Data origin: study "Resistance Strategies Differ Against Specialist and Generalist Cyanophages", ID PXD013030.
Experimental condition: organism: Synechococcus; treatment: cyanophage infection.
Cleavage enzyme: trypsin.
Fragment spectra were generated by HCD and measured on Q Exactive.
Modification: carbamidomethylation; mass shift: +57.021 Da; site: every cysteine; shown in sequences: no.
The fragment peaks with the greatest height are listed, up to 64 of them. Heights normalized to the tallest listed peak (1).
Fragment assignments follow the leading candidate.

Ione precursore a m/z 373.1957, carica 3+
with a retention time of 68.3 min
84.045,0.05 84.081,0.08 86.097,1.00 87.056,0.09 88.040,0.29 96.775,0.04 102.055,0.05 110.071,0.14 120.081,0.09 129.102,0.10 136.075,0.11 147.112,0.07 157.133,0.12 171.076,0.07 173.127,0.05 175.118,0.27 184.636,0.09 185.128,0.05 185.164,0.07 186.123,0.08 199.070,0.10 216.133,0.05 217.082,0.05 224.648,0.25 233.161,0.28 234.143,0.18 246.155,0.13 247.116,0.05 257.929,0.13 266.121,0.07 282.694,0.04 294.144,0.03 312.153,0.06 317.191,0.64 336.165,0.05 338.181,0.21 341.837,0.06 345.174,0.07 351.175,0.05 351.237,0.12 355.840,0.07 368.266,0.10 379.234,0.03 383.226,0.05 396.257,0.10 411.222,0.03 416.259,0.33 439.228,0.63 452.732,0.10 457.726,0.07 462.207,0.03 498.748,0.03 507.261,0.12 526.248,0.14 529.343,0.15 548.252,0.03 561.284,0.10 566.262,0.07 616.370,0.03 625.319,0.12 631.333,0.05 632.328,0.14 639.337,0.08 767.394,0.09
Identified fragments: [(86.097, "immonium L/I"), (439.228, "y3"), (175.118, "y1"), (338.181, "y2"), (110.071, "immonium H"), (136.075, "immonium Y"), (452.732, "y7++"), (87.056, "a1"), (767.394, "y6"), (186.123, "a2"), (639.337, "y5"), (566.262, "b5"), (351.175, "b3"), (84.045, "immonium Q-NH3"), (462.207, "b4-NH3"), (548.252, "b5-H2O")]
What it could be:
#1 NVHQSLTYR	0.99
Calculated mass: 1116.5676 Da